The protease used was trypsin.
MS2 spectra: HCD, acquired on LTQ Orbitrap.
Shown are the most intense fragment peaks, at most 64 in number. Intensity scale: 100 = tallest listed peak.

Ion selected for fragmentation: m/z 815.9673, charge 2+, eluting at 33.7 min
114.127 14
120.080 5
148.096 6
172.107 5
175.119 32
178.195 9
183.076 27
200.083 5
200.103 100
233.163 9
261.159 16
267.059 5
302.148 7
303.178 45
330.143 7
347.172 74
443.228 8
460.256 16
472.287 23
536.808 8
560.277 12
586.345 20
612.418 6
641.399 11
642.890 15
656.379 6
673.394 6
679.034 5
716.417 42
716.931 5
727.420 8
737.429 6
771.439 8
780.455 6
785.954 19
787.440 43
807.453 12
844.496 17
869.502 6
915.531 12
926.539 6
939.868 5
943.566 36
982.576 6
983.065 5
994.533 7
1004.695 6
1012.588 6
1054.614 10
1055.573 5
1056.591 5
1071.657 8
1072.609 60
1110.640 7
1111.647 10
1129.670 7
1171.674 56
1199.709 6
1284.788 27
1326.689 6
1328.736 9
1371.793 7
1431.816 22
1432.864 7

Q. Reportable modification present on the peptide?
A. Yes. Reportable: dimethylation on K7 and dimethylation on K9.

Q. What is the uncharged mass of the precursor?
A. 1629.920 Da, obtained as 2 × (m/z − 1.00728).

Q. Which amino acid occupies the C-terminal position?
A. R, arginine.

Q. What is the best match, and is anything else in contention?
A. AQFLVEK(me2)AK(me2)QEQR [0.90]

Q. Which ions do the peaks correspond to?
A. 175.119 y1 | 303.178 y2 | 560.277 y4 | 716.417 y5 | 787.440 y6 | 943.566 y7 | 472.287 y7²⁺ | 1072.609 y8 | 536.808 y8²⁺ | 1171.674 y9 | 586.345 y9²⁺ | 642.890 y10²⁺ | 1431.816 y11 | 780.455 y12²⁺ | 200.103 b2 | 347.172 b3 | 460.256 b4 | 844.496 b7 | 915.531 b8 | 1071.657 b9 | 1199.709 b10 | 1328.736 b11 | 926.539 y7-NH3 | 1055.573 y8-NH3 | 771.439 y12-H2O²⁺ | 183.076 b2-NH3 | 330.143 b3-NH3 | 443.228 b4-NH3 | 1054.614 b9-NH3 | 656.379 b11-NH3²⁺ | 172.107 a2 | 807.453 precursor-NH3²⁺ | 233.163 internal FL-CO | 261.159 internal FL | 120.080 immonium F

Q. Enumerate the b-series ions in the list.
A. b2, b3, b4, b7, b8, b9, b10 and b11.

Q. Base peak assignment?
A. The signal at m/z 200.103 corresponds to b2, namely the first 2 residues (AQ), charge 1+.

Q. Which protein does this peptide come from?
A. Prohibitin-2 (Phb2, O35129), residues 210 to 222.